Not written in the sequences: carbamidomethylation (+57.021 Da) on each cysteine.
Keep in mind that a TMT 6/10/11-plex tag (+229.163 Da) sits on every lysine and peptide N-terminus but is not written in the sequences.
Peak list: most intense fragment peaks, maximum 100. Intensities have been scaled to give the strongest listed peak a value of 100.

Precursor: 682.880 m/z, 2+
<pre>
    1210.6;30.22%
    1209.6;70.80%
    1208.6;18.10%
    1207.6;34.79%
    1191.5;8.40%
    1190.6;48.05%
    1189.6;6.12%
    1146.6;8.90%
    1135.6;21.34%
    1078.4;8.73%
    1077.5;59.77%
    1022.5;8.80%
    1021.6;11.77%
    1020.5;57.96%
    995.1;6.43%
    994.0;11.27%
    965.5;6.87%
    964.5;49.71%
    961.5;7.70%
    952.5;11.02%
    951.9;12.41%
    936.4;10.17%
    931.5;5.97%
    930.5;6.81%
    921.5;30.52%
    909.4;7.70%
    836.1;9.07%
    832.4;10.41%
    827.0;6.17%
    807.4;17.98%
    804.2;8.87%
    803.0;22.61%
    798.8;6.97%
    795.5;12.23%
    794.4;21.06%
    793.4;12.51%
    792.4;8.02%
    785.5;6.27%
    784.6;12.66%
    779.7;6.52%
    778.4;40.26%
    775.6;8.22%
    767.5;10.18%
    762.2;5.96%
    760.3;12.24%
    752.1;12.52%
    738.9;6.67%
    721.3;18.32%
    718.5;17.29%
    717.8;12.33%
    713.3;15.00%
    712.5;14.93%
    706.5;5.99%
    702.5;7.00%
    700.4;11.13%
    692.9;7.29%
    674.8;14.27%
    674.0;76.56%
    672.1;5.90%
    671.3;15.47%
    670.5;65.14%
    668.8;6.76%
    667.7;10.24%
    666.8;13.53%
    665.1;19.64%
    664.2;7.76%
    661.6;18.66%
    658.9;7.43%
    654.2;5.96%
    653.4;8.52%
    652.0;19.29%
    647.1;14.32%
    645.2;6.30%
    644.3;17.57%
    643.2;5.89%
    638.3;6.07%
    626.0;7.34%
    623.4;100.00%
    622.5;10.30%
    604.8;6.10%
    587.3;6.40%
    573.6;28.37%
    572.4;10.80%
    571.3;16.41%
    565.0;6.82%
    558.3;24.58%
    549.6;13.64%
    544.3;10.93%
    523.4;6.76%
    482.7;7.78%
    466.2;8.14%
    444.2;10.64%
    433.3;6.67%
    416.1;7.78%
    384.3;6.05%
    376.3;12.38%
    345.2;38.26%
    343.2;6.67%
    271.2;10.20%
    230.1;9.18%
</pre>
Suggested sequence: DVNYGWIIR (0.99)
Mods: only the fixed ones
Theoretical neutral mass: 1363.7451 Da
Share of listed intensity explained: 36%
Backbone bonds with an ion: 8 of 8
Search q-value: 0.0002
From protein: Cytochrome b (MT-CYB, P00156)
Taxon: Homo sapiens
Matched peaks: 587.3 -> y4, 644.3 -> y5, 807.4 -> y6, 921.5 -> y7, 1020.5 -> y8, 345.2 -> b1, 444.2 -> b2, 558.3 -> b3, 721.3 -> b4, 778.4 -> b5, 964.5 -> b6, 1077.5 -> b7, 1190.6 -> b8, 271.2 -> y2-NH3, 384.3 -> y3-NH3, 760.3 -> b5-H2O, 416.1 -> a2, 936.4 -> a6, 674.0 -> p-H2O^2, 645.2 -> y5 iso1, 965.5 -> b6 iso1, 1021.6 -> y8 iso1, 1078.4 -> b7 iso1, 1191.5 -> b8 iso1

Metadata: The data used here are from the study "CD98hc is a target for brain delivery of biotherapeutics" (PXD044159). Sample: Homo sapiens. Protein cleavage by trypsin. MS instrument: Orbitrap Fusion | fragmentation: CID. The fragment scans are low resolution (about ±0.5 m/z).